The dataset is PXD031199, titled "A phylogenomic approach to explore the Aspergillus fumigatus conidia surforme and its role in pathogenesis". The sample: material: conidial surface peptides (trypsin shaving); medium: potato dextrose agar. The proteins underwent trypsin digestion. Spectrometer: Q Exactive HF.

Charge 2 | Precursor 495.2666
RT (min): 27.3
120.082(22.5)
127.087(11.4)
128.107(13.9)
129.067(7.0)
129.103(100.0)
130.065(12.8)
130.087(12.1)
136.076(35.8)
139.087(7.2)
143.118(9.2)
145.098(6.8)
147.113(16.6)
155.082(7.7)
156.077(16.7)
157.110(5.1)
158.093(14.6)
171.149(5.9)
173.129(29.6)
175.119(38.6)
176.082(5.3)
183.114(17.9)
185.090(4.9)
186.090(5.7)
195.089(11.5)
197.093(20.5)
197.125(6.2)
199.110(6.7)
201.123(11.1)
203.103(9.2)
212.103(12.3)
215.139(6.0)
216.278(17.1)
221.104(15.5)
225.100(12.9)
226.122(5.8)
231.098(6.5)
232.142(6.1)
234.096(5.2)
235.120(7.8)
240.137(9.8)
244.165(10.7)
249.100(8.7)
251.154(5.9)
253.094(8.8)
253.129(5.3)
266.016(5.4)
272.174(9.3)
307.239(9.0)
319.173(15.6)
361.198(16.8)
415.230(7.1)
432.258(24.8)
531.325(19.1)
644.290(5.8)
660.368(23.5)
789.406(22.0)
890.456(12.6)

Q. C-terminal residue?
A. Arginine (R).

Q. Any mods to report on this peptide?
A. No, none.

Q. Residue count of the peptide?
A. The peptide is 9 residues long.

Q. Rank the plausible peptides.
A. VTEEVLSGR - 0.99

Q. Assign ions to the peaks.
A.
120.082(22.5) [?]
127.087(11.4) [?]
128.107(13.9) [?]
129.067(7.0) [?]
129.103(100.0) [?]
130.065(12.8) [?]
130.087(12.1) [?]
136.076(35.8) [?]
139.087(7.2) [?]
143.118(9.2) [?]
145.098(6.8) [?]
147.113(16.6) [?]
155.082(7.7) [?]
156.077(16.7) [?]
157.110(5.1) [y(1)-H2O]
158.093(14.6) [y(1)-NH3]
171.149(5.9) [?]
173.129(29.6) [a(2)]
175.119(38.6) [y(1)]
176.082(5.3) [?]
183.114(17.9) [b(2)-H2O]
185.090(4.9) [?]
186.090(5.7) [?]
195.089(11.5) [?]
197.093(20.5) [?]
197.125(6.2) [?]
199.110(6.7) [?]
201.123(11.1) [b(2)]
203.103(9.2) [?]
212.103(12.3) [?]
215.139(6.0) [?]
216.278(17.1) [?]
221.104(15.5) [?]
225.100(12.9) [?]
226.122(5.8) [?]
231.098(6.5) [?]
232.142(6.1) [y(2)]
234.096(5.2) [?]
235.120(7.8) [?]
240.137(9.8) [?]
244.165(10.7) [?]
249.100(8.7) [?]
251.154(5.9) [?]
253.094(8.8) [?]
253.129(5.3) [?]
266.016(5.4) [?]
272.174(9.3) [?]
307.239(9.0) [?]
319.173(15.6) [y(3)]
361.198(16.8) [?]
415.230(7.1) [y(4)-NH3]
432.258(24.8) [y(4)]
531.325(19.1) [y(5)]
644.290(5.8) [?]
660.368(23.5) [y(6)]
789.406(22.0) [y(7)]
890.456(12.6) [y(8)]

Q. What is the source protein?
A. Isovaleryl-CoA dehydrogenase, mitochondrial (IFM53868_03238, A0ABQ1AH03, Aspergillus udagawae), residues 232 to 240; it is shared, with other genes numbering 5.